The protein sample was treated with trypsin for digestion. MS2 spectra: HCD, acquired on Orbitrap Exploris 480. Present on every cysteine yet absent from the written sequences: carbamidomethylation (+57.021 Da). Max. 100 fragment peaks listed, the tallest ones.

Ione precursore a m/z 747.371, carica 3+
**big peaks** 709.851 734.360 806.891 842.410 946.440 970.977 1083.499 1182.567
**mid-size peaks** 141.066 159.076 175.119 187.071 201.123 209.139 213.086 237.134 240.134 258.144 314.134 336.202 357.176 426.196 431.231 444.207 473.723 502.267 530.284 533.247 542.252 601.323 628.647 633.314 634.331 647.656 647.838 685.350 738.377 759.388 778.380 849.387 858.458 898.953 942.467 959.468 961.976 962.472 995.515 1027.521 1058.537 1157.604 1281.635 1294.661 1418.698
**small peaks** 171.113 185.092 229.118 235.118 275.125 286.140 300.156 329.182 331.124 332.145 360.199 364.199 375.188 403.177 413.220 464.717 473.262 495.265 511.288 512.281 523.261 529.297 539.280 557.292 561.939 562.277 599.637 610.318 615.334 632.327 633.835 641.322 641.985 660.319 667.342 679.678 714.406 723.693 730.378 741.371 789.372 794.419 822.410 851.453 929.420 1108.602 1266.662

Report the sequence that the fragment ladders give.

Charge 3+ and m/z 747.371 put the neutral mass of the precursor at 2239.091 Da.

y ions, from the C-terminus, starting at water plus a proton (19.018):
y1 175.119: +156.101 = R
y3 360.199: +185.080 = perhaps A + N, or G + Q (order unknown)
y4 431.231: +71.032 = A
y6 633.314: +202.083 = perhaps A + M, or T + T (order unknown)
y7 734.360: +101.046 = T
y8 849.387: +115.027 = D
y9 946.440: +97.053 = P
y10 1083.499: +137.059 = H
y11 1182.567: +99.068 = V
y12 1281.635: +99.068 = V
y13 1418.698: +137.063 = H
Beyond the last y ion, up to the whole peptide (MH+): 821.40 = a stretch that the mass alone does not identify

For the b series, read from the N-terminus and start from a proton (1.007):
b? 187.071: +186.064 = perhaps W, or A + D, or E + G (order unknown)
b? 300.156: +113.085 = L/I
b? 357.176: +57.020 = G
b? 444.207: +87.031 = S
b? 557.292: +113.085 = L/I
b? 685.350: +128.058 = perhaps Q, or A + G (order unknown)
b? 822.410: +137.060 = H
b? 959.468: +137.058 = H
b? 1058.537: +99.069 = V
b? 1157.604: +99.067 = V
b? 1294.661: +137.057 = H

Sequence with mass gaps: <gap 186.064>LGSL<gap 128.058>HHVVHPDT<gap 202.083>A<gap 185.080>R. Mass does not tell L from I, so L stands for either.

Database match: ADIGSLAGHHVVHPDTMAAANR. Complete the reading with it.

186.064 = AD (calculated 186.064)
128.058 = AG (calculated 128.059)
202.083 = MA (calculated 202.078)
185.080 = AN (calculated 185.080)
Whole peptide: calculated 2239.092 Da, measured 2239.091.

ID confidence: 0.99
Peak annotations: y1 at 175.119 | y3 at 360.199 | y4 at 431.231 | y6 at 633.314 | y7 at 734.360 | y8 at 849.387 | y9 at 946.440 | y9^2+ at 473.723 | y10 at 1083.499 | y10^2+ at 542.252 | y11 at 1182.567 | y12 at 1281.635 | y12^2+ at 641.322 | y13 at 1418.698 | y13^2+ at 709.851 | y14^2+ at 778.380 | y15^2+ at 806.891 | y16^2+ at 842.410 | y17^2+ at 898.953 | y18^2+ at 942.467 | y19^2+ at 970.977 | y19^3+ at 647.656 | y20^2+ at 1027.521 | y21^3+ at 723.693 | b2 at 187.071 | b3 at 300.156 | b4 at 357.176 | b5 at 444.207 | b6 at 557.292 | b8 at 685.350 | b9 at 822.410 | b10 at 959.468 | b11 at 1058.537 | b12 at 1157.604 | b13 at 1294.661 | b13^2+ at 647.838 | y9-NH3 at 929.420 | y9-H2O^2+ at 464.717 | y10-H2O^2+ at 533.247 | y19-H2O^2+ at 961.976 | y19-NH3^2+ at 962.472 | b5-H2O at 426.196 | b6-H2O at 539.280 | b7-H2O at 610.318 | b8-H2O at 667.342 | a2 at 159.076 | a4 at 329.182 | a6 at 529.297 | a9 at 794.419 | a13 at 1266.662 | precursor-H2O^3+ at 741.371 | IG internal at 171.113 | PD-CO internal at 185.092 | SL internal at 201.123 | HV-CO internal at 209.139 | PD internal at 213.086 | DI internal at 229.118 | HP internal at 235.118 | HV internal at 237.134 | IGS-H2O internal at 240.134 | IGS internal at 258.144 | HH internal at 275.125 | DIG internal at 286.140 | PDT internal at 314.134 | GHH internal at 332.145 | HVV internal at 336.202 | HHVV internal at 473.262